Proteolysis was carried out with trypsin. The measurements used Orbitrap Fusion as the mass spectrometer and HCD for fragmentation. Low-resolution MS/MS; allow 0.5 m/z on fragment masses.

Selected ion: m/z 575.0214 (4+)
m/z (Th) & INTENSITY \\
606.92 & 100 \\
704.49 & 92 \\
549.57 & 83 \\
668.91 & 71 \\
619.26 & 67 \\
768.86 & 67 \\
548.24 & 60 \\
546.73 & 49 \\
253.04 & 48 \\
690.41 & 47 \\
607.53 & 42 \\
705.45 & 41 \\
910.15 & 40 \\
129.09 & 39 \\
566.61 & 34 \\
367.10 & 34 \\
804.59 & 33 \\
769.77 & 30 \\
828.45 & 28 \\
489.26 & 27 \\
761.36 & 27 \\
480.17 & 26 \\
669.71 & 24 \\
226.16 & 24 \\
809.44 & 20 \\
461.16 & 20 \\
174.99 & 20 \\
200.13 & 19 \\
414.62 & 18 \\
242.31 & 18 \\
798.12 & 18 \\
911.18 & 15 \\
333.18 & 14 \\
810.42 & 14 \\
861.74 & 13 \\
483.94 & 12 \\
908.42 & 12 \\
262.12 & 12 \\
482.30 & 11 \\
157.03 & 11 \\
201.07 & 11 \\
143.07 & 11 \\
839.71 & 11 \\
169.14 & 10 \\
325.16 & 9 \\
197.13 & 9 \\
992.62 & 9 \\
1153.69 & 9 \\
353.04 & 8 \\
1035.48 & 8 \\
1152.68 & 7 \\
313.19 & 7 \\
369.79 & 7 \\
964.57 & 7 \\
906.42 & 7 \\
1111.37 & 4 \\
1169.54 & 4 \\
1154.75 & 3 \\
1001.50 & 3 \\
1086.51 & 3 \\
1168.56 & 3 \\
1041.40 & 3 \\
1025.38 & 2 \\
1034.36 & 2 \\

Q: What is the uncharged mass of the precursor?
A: Neutral mass: 2296.056 Da; formula: (m/z − 1.00728) × 4.

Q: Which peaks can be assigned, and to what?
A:
174.99,y1+
262.12,y2+
333.18,y3+
461.16,y4+
548.24,y5+
619.26,y6+
690.41,y7+
761.36,y8+
1001.50,y20++
325.16,b6++
1111.37,b10+
668.91,b13++
704.49,b14++
768.86,b15++
804.59,b16++
839.71,b17++
157.03,y1-H2O+
1169.54,y13-NH3+
992.62,y20-H2O++
910.15,b19-H2O++

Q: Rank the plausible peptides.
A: ASHSEHHPDLGPAAEAAASQASR, 99%

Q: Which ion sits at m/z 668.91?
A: m/z 668.91, ion b13++, the first 13 residues (ASHSEHHPDLGPA), charge 2+.

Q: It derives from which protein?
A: Ubiquitin carboxyl-terminal hydrolase 19 (Usp19, Q3UJD6), residues 1266 to 1288.